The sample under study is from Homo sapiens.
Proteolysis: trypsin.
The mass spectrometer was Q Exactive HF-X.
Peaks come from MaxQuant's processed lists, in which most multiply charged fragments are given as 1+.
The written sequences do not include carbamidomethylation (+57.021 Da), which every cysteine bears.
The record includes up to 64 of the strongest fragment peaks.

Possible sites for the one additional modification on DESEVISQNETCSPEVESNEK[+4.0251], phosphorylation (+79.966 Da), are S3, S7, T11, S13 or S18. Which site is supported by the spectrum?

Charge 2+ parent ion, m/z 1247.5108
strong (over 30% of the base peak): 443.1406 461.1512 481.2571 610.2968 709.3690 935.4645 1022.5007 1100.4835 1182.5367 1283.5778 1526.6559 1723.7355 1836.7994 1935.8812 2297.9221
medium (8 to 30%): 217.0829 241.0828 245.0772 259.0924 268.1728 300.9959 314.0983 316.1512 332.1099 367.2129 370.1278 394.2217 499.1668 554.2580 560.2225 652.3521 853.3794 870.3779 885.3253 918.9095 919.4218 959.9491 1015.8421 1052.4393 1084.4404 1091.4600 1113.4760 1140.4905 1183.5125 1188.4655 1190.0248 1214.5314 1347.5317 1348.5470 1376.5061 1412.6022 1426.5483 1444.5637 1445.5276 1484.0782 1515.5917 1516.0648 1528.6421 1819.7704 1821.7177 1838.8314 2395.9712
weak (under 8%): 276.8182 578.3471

The observation of b4 at 461.1512, b5 at 560.2225 and y15 at 1821.7177 is consistent with S7 and inconsistent with S3. Judged by y11 at 1283.5778, y12 at 1412.6022 and y13 at 1526.6559, the fit is to S7 and not to T11. Putting the modification on S7 matches y9 at 1022.5007, y11 at 1283.5778 and y13 at 1526.6559; putting it on S13 does not. The modification is placed on S7, which gives DESEVIS[+79.9663]QNETCSPEVESNEK[+4.0251].

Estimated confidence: secure, 99%
Annotated peaks:
217.0829	a2
245.0772	b2
314.0983	b3-18
316.1512	SEV internal
332.1099	b3
394.2217	y3
443.1406	b4-18
461.1512	b4
481.2571	y4
560.2225	b5
610.2968	y5
709.3690	y6
870.3779	b8-98
918.9095	y16-98^2
935.4645	y8
1022.5007	y9
1113.4760	b10-98
1182.5367	y10
1214.5314	b11-98
1283.5778	y11
1412.6022	y12
1526.6559	y13
1723.7355	y15-98
1821.7177	y15
1935.8812	y17-98